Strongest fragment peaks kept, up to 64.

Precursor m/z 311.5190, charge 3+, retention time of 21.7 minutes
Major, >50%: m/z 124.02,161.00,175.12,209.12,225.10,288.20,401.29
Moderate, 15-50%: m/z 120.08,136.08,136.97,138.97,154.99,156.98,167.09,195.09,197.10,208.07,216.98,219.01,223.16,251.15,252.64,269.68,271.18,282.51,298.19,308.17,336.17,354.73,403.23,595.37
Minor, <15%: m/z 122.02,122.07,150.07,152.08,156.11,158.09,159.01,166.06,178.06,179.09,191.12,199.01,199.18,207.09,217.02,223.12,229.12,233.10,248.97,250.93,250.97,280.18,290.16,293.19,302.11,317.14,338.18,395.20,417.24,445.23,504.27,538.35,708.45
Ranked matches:
* SHLGHILR, confident
PTMs: none
Elemental formula: C41H69N15O10
Precursor error: -0.0 ppm
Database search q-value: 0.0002
Protein: 60S ribosomal export protein NMD3 (PTSG_03185, F2U4G7)
Residues the ladder does not order: none
Annotation: [(175.12, "y1"), (288.20, "y2"), (401.29, "y3"), (538.35, "y4"), (269.68, "y4++"), (595.37, "y5"), (298.19, "y5++"), (708.45, "y6"), (354.73, "y6++"), (282.51, "y7+++"), (225.10, "b2"), (338.18, "b3"), (395.20, "b4"), (158.09, "y1-NH3"), (271.18, "y2-NH3"), (207.09, "b2-H2O"), (197.10, "a2"), (308.17, "HLG internal"), (445.23, "HLGH internal")]

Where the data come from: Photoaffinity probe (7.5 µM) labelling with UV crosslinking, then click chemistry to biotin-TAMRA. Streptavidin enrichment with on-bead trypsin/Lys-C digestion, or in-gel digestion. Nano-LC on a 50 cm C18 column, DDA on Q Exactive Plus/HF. enzyme=trypsin.